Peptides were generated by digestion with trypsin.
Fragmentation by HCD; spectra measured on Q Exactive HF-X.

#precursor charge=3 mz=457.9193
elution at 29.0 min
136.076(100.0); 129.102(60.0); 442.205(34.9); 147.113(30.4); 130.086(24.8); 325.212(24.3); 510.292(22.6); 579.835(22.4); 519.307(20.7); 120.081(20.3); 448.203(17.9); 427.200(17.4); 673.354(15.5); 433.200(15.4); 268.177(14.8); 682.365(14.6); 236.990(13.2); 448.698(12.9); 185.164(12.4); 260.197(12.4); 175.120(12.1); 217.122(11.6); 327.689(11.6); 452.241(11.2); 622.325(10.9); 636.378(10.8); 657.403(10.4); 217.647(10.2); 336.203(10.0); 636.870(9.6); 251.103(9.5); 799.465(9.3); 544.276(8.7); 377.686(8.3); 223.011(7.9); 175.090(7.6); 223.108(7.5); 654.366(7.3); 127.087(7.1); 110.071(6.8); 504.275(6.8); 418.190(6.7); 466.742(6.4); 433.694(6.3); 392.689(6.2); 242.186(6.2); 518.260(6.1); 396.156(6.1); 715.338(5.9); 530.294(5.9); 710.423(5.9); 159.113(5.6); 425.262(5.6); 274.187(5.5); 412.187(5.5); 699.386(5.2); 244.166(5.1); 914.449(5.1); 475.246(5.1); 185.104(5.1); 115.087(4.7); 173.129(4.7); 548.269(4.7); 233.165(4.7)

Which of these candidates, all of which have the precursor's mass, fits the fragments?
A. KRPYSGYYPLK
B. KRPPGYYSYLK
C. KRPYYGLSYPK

KRPPGYYSYLK, choice B. Totals of matched b and y ions: 4 for A, 8 for B and 4 for C.

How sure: near certain, 99%
Peak labels: 147.113 [y1+], 260.197 [y2+], 510.292 [y4+], 673.354 [y5+], 544.276 [y9++], 622.325 [y10++], 699.386 [b6+], 475.246 [b8++], 129.102 [y1-H2O+], 130.086 [y1-NH3+], 242.186 [y2-H2O+], 268.177 [b2-NH3+], 519.307 [b5-NH3+], 682.365 [b6-NH3+], 548.269 [b9-NH3++], 452.241 [p-NH3+++], 136.076 [immonium Y]